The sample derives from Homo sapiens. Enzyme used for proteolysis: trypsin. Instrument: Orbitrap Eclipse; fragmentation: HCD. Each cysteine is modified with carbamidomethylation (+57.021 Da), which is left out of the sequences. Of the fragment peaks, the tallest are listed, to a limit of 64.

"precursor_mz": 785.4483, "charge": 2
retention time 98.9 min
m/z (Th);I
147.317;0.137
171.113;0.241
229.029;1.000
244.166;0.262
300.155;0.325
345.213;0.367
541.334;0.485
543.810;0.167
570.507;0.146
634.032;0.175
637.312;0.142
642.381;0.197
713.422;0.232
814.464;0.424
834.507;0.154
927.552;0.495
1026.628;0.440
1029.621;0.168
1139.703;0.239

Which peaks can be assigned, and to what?
y2 = 244.166, y3 = 345.213, y5 = 541.334, y6 = 642.381, y7 = 713.422, y8 = 814.464, y9 = 927.552, y10 = 1026.628, y11 = 1139.703, b2 = 171.113, b3 = 300.155

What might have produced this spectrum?
GLEMLVLTATPVTPK, probability 99%

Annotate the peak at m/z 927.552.
The m/z 927.552 peak is y9, meaning the last 9 residues (LTATPVTPK), charge 1+.

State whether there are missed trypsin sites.
No site was missed.

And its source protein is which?
F-box only protein 41 (FBXO41, Q8TF61), residues 796 to 810.